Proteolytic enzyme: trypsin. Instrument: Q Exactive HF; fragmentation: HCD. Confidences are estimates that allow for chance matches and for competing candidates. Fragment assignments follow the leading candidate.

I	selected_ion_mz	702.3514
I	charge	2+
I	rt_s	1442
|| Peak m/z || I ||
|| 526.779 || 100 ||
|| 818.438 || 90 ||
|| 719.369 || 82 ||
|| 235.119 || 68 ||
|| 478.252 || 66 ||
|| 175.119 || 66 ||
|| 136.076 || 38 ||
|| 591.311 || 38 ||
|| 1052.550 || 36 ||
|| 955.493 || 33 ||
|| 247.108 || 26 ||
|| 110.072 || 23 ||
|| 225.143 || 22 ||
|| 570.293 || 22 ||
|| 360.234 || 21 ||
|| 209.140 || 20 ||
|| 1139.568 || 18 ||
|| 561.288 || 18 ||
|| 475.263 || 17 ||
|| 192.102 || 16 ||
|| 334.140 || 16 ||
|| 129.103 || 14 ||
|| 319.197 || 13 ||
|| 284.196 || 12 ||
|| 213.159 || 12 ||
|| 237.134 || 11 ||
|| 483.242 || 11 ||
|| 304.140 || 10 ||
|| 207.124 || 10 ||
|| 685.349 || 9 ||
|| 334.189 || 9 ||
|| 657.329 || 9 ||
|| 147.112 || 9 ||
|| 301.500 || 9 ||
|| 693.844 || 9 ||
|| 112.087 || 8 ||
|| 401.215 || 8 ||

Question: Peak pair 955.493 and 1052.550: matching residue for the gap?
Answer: They sit 97.057 apart, and that matches proline (P) (residue mass 97.053).

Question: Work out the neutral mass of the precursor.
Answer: 1402.688 Da, where the mass equals 2 times (m/z − 1.00728).

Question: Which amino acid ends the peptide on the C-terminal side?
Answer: Arginine (R)

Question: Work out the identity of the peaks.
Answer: 175.119 y1, 591.311 y5, 719.369 y6, 818.438 y7, 955.493 y8, 478.252 y8++, 1052.550 y9, 526.779 y9++, 570.293 y10++, 561.288 y10-H2O++, 247.108 b2-H2O, 334.140 b3-H2O, 693.844 precursor-NH3++, 207.124 internal PH-CO, 209.140 internal HV-CO, 235.119 internal PH, 237.134 internal HV, 334.189 internal PHV, 110.072 immonium H, 112.087 immonium R-NH3, 136.076 immonium Y

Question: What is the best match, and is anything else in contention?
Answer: YTSPHVQSVTER (99%)

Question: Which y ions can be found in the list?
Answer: y1, y5, y6, y7, y8, y9 and y10.

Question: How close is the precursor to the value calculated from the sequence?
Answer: The mass error is +3.0 ppm, as the calculated m/z is 702.3493.

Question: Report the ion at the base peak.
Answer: The identity of the m/z 526.779 peak is y9++: the last 9 residues (PHVQSVTER), charge 2+.

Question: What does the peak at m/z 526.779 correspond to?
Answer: m/z 526.779 is due to y9++, that is, the last 9 residues (PHVQSVTER), charge 2+.